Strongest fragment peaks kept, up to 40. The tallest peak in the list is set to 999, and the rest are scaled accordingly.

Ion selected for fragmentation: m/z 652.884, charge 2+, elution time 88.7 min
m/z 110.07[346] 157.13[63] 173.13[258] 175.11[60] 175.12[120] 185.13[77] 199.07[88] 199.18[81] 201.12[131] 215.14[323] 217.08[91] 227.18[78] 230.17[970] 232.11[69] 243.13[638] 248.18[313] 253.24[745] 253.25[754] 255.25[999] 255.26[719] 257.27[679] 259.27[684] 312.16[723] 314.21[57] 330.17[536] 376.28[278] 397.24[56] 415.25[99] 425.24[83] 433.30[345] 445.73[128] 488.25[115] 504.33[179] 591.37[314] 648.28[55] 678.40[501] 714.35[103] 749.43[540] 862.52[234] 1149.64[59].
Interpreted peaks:
376.28	y1 +K(tmt)
433.30	y2 +G
504.33	y3 +A
591.37	y4 +S
678.40	y5 +S
749.43	y6 +A
862.52	y7 +I
243.13	b2 +LE
330.17	b3 +S
312.16	b3-H2O
425.24	b4-H2O
215.14	a2
314.21	internal SII
230.17	whole tag
Best match: LESIIASSAGK(tmt)
Match confidence: very high, 99%
Competing matches: n/a
Modified residues: a TMT 6/10/11-plex tag on K11
Monoisotopic mass: 1303.7550 Da

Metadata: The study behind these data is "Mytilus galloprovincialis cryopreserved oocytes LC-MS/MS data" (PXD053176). Biological source: Mytilus galloprovincialis. Recorded for this sample: material: oocytes; multiplexed conditions: seawater control, DMSO 1.5 M, ethylene glycol 1.5 M, each cryoprotectant with flash freezing or monitored slow freezing; fraction: 3. The digestion used trypsin. What were the spectra measured on? LTQ Orbitrap Elite.